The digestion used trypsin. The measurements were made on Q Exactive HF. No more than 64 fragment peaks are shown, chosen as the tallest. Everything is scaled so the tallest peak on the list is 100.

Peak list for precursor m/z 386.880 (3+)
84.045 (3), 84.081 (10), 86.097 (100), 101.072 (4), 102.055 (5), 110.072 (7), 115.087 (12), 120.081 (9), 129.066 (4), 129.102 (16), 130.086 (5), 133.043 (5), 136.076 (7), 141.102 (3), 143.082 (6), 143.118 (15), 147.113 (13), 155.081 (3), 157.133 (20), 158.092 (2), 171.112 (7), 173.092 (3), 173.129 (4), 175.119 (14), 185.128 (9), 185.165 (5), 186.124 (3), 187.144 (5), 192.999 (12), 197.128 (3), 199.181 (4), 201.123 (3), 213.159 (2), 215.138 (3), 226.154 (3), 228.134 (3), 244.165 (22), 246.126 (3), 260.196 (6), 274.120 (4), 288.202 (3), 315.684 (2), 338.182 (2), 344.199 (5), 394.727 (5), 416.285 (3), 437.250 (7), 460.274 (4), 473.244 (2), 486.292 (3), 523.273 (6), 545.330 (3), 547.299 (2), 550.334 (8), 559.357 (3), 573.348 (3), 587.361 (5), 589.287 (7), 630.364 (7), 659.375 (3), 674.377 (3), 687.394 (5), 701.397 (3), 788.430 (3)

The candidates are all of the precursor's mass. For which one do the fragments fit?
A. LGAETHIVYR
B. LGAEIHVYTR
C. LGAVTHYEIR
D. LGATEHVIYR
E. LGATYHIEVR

A fits best. A count of matched b and y ions gives 9 for A, 6 for B, 4 for C, 7 for D and 3 for E.

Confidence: 0.99
Assignments:
* 175.119 = y1+
* 338.182 = y2+
* 437.250 = y3+
* 550.334 = y4+
* 687.394 = y5+
* 344.199 = y5++
* 394.727 = y6++
* 523.273 = y9++
* 171.112 = b2+
* 158.092 = y1-NH3+
* 143.118 = a2+
* 101.072 = internal-GA-CO
* 129.066 = internal-GA
* 185.165 = internal-IV-CO
* 213.159 = internal-IV
* 84.045 = imm(E-H2O)
* 86.097 = imm(L/I)
* 102.055 = imm(E)
* 110.072 = imm(H)
* 136.076 = imm(Y)